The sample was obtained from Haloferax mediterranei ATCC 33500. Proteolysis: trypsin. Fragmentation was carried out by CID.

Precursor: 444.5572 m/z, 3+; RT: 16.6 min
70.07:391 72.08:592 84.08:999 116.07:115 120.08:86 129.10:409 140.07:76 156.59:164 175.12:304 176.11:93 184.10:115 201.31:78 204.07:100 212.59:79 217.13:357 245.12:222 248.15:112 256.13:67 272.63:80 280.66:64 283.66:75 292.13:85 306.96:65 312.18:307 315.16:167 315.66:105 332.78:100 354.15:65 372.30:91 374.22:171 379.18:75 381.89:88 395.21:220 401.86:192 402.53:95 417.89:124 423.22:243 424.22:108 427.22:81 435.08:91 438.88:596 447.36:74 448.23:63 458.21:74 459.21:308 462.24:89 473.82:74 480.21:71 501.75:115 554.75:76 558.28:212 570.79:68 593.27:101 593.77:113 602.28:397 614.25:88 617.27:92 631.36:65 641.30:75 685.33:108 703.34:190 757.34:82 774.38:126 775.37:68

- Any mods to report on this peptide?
  Yes. Modification list: oxidation on M10.

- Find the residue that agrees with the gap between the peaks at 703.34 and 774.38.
  Observed difference: 71.04. Matching residue: alanine (A). Residue mass: 71.04.

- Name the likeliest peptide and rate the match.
  KPFTGGDAVM(+15.99)HR - very strong, 99%

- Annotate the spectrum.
  70.07 [Imm-P] | 72.08 [Imm-V] | 84.08 [Imm-K-NH3] | 120.08 [Imm-F] | 156.59 [y2²⁺] | 175.12 [y1] | 312.18 [y2] | 315.16 [y5²⁺] | 379.18 [b8-NH3²⁺] | 395.21 [y3-CH4SO] | 401.86 [y11³⁺] | 423.22 [parent-CH4SO³⁺] | 438.88 [parent-NH3³⁺] | 459.21 [y3] | 480.21 [y9²⁺] | 501.75 [b10-H2O²⁺] | 558.28 [y4] | 593.27 [y11-H2O²⁺] | 593.77 [y11-NH3²⁺] | 602.28 [y11²⁺] | 685.33 [b7-H2O] | 703.34 [b7] | 757.34 [b8-NH3] | 774.38 [b8]